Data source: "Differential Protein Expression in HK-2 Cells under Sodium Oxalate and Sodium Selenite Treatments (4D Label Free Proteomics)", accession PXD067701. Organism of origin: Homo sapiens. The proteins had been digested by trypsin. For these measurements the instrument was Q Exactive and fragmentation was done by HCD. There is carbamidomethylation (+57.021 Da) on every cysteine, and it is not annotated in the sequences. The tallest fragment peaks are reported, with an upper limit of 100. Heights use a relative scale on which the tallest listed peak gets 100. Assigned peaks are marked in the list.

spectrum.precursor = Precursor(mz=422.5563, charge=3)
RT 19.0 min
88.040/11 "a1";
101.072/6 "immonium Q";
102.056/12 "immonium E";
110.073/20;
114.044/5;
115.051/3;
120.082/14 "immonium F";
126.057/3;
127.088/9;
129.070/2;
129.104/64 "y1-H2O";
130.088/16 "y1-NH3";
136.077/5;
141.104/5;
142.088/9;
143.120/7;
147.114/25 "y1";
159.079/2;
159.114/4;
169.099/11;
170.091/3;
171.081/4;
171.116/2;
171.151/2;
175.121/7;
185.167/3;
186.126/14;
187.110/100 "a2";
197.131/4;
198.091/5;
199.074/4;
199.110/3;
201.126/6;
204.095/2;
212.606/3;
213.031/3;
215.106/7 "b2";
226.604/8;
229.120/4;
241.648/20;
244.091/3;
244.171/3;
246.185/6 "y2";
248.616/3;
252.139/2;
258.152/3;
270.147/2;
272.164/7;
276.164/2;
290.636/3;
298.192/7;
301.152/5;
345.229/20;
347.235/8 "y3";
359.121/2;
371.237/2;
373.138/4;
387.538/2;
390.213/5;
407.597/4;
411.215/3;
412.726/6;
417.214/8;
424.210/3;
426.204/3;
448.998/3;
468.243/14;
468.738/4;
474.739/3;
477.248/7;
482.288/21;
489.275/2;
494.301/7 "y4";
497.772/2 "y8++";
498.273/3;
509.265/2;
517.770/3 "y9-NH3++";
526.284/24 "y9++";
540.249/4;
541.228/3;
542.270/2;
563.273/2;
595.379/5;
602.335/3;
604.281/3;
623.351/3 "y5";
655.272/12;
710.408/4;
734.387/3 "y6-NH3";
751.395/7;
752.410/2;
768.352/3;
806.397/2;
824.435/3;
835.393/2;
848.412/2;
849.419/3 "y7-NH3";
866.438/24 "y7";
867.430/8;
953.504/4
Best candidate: DVGKDQEFTVK
Estimated confidence: 99%
Formula: C55H88N14O20
Calculated monoisotopic mass: 1264.6299 Da
Mass error: +13.5 ppm
Protein: Filamin-A (FLNA, P21333)
Residues: 984-994
Precursor neutral mass: 1264.647 Da
Specificity: one end was not made by the enzyme